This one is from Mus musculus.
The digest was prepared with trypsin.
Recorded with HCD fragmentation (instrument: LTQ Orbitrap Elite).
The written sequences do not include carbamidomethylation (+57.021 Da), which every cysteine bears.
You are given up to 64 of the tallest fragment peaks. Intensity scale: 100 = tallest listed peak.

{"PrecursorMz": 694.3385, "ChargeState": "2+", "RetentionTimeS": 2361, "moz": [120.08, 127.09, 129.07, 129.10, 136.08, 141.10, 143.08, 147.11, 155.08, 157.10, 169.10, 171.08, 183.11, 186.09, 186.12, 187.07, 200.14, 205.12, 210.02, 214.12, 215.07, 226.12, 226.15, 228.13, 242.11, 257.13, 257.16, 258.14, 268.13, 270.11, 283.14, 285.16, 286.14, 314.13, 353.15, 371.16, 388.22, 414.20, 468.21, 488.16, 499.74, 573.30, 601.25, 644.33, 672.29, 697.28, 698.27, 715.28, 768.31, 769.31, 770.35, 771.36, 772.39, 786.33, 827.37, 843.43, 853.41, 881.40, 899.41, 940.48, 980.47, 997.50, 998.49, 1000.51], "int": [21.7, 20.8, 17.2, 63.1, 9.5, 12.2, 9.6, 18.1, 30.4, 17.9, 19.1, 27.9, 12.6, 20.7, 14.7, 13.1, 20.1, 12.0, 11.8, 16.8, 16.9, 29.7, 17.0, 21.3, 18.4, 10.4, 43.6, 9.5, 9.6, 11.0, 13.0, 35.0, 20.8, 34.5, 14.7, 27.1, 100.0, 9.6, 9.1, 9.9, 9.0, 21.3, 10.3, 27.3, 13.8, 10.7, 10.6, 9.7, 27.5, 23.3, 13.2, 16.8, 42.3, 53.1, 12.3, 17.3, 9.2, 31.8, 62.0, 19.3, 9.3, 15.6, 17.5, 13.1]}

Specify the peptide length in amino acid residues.
A total of 15 residues.

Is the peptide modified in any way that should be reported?
The answer is no.

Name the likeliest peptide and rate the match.
QVADEGDALVAGGVS (99%)

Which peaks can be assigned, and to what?
int AGG 186.09
a(2) 200.14
y(2) 205.12
int GGV 214.12
b(2) 228.13
int VAGG 285.16
int VAD 286.14
b(4) 414.20
b(7)-H2O 697.28
b(7)-NH3 698.27
b(7) 715.28
b(8)-H2O 768.31
b(8)-NH3 769.31
b(8) 786.33
b(9)-H2O 881.40
b(9) 899.41
b(10)-H2O 980.47

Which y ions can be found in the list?
y2.